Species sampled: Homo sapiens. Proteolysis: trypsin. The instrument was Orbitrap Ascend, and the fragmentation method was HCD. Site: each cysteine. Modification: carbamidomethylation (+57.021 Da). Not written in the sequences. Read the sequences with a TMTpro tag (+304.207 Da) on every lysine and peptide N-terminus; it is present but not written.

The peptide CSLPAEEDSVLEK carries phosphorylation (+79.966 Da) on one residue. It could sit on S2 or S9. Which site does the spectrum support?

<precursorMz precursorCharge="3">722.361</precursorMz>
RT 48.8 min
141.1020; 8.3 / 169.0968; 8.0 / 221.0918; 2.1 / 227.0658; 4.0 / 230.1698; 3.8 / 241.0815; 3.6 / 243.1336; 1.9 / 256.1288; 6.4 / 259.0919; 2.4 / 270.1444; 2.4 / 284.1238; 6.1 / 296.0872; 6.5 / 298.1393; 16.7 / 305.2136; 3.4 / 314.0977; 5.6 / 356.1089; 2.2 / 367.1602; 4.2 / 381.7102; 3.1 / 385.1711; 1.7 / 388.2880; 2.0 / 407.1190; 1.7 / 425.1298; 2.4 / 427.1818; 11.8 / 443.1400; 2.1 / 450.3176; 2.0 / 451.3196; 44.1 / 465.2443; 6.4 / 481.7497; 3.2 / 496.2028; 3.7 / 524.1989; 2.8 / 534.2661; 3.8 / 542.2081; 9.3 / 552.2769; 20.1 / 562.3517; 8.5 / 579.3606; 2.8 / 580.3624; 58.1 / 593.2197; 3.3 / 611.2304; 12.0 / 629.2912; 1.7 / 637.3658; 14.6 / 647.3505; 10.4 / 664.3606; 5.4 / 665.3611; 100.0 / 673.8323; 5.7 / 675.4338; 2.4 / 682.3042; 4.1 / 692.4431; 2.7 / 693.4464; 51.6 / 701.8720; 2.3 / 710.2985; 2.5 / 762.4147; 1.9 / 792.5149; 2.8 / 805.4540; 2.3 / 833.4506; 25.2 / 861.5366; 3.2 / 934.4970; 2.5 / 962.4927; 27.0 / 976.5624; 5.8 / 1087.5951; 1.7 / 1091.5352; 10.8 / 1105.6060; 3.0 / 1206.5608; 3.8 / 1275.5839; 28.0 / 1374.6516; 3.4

The modified site is S9, giving CSLPAEEDS[Phospho]VLEK. S9, not S2, is consistent with b3 at 665.3611, b5 at 833.4506 and b6 at 962.4927.

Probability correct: 0.99
What each peak is: int. PA-CO at 141.1020; int. PA at 169.0968; int. EE-H2O at 241.0815; int. LE at 243.1336; int. EE at 259.0919; int. PAE at 298.1393; tag ion at 305.2136; int. PAEE at 427.1818; y1 at 451.3196; b1 at 465.2443; b2-H2O at 534.2661; int. PAEED at 542.2081; b2 at 552.2769; y2-H2O at 562.3517; y2 at 580.3624; a3 at 637.3658; b3-H2O at 647.3505; b3 at 665.3611; y3-H2O at 675.4338; y3 at 693.4464; y10-H3PO4(2+) at 701.8720; b4 at 762.4147; y4 at 792.5149; a5 at 805.4540; b5 at 833.4506; y5-H3PO4 at 861.5366; a6 at 934.4970; b6 at 962.4927; y6-H3PO4 at 976.5624; b7 at 1091.5352; y7-H3PO4 at 1105.6060; b8 at 1206.5608; b9-H3PO4 at 1275.5839; b10-H3PO4 at 1374.6516